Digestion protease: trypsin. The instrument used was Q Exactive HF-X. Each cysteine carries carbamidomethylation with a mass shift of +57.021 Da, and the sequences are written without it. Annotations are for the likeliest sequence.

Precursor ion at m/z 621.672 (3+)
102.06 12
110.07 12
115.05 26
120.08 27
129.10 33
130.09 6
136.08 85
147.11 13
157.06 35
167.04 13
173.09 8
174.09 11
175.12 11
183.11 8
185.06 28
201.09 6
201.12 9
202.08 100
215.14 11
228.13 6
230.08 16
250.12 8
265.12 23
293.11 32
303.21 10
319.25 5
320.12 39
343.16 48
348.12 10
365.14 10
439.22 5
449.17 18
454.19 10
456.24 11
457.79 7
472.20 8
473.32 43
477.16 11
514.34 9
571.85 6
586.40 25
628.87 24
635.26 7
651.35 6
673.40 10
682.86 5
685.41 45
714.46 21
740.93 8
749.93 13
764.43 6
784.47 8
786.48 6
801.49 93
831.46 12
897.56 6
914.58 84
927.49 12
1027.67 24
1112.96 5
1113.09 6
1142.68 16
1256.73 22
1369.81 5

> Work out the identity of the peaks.
147.11 (y1), 303.21 (y2), 473.32 (y4), 586.40 (y5), 714.46 (y6), 801.49 (y7), 914.58 (y8), 457.79 (y8++), 1027.67 (y9), 514.34 (y9++), 1142.68 (y10), 571.85 (y10++), 1256.73 (y11), 628.87 (y11++), 1369.81 (y12), 685.41 (y12++), 749.93 (y13++), 831.46 (y14++), 202.08 (b2), 365.14 (b3), 129.10 (y1-H2O), 130.09 (y1-NH3), 784.47 (y7-NH3), 740.93 (y13-H2O++), 185.06 (b2-NH3), 348.12 (b3-NH3), 477.16 (b4-NH3), 174.09 (a2), 183.11 (internal-LS-H2O), 201.12 (internal-LS), 228.13 (internal-LN), 230.08 (internal-ND), 265.12 (internal-YE-CO), 293.11 (internal-YE), 343.16 (internal-LND), 456.24 (internal-LNDI), 472.20 (internal-ELND), 102.06 (E immonium), 136.08 (Y immonium)

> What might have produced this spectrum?
SNYELNDILSQLGIRK
Assignment confidence: firm, 99%